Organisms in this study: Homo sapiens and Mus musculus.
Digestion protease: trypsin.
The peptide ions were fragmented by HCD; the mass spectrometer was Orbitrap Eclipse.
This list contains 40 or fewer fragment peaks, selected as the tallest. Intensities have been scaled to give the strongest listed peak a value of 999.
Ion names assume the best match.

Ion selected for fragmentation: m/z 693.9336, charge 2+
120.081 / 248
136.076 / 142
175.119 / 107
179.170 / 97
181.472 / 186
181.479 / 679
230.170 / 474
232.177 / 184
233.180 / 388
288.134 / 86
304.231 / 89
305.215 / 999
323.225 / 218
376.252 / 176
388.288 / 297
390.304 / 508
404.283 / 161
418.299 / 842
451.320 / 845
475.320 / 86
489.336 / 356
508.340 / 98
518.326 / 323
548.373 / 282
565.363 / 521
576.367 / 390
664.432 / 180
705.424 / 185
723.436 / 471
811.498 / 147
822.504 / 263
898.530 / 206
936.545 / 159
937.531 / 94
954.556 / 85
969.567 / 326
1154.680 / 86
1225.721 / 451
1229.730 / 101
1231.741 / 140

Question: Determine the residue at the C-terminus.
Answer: Lysine (K)

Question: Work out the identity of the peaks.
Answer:
451.32 → y1 +K(tmtpro)
565.36 → y2 +N
664.43 → y3 +V
811.50 → y4 +F
898.53 → y5 +S
969.57 → y6 +A
418.30 → b1 +(tmtpro)-I
489.34 → b2 +A
576.37 → b3 +S
723.44 → b4 +F
822.50 → b5 +V
936.55 → b6 +N
705.42 → b4-18
390.30 → a1
548.37 → a3
120.08 → Imm-F
305.22 → intact tag

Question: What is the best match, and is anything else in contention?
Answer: (tmtpro)-IASFVNK(tmtpro)
Probability: 99%

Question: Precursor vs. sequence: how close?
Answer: Theory gives m/z 693.9337; the error is then -0.1 ppm.

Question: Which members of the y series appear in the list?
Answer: y1, y2, y3, y4, y5 and y6.

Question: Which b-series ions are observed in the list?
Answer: b1, b2, b3, b4, b5 and b6.

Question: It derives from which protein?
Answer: Engulfment and cell motility protein 1 (ELMO1, Q92556, Homo sapiens), residues 184 to 190; it is shared, with other genes numbering 1.